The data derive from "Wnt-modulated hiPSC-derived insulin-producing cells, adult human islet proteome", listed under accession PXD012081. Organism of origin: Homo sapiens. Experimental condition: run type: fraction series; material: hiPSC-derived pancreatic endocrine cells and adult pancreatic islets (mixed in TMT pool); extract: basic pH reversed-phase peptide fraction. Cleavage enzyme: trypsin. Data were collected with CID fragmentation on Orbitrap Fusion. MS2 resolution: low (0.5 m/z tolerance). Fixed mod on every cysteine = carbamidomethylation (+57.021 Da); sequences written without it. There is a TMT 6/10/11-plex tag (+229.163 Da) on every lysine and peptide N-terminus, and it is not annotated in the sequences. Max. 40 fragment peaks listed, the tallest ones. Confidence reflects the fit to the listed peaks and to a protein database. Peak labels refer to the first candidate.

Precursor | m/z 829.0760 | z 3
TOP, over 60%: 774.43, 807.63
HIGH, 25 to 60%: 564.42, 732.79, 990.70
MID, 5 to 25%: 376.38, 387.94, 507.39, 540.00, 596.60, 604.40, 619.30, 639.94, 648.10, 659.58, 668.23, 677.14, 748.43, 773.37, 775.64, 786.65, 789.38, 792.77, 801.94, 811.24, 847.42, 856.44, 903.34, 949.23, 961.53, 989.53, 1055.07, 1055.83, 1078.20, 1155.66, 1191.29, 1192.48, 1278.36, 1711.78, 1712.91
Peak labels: y1 at 376.38 | y2 at 507.39 | y3 at 564.42 | y4 at 677.14 | y5 at 774.43 | y5^2 at 387.94 | y6 at 903.34 | y9^2 at 604.40 | y10^2 at 648.10 | y17^2 at 1055.07 | b3 at 619.30 | b5 at 789.38 | b6 at 949.23 | b7^2 at 540.00 | b9 at 1278.36 | b9^2 at 639.94 | b10^2 at 668.23 | b11^2 at 748.43 | b13 at 1711.78 | b13^2 at 856.44 | b15^2 at 961.53 | b17^2 at 1055.83 | b13-H2O^2 at 847.42 | y16^2 or y7 at 990.70 | b13 13C at 1712.91
Match: M(+15.99)ELLGCELSGCSEPLGMK [99%]
Modifications: oxidation on M1
Formula: C98[13C]8H179N23[15N]2O34S4
Monoisotopic mass: 2484.2138 Da
Matched intensity: 62%
Species: Homo sapiens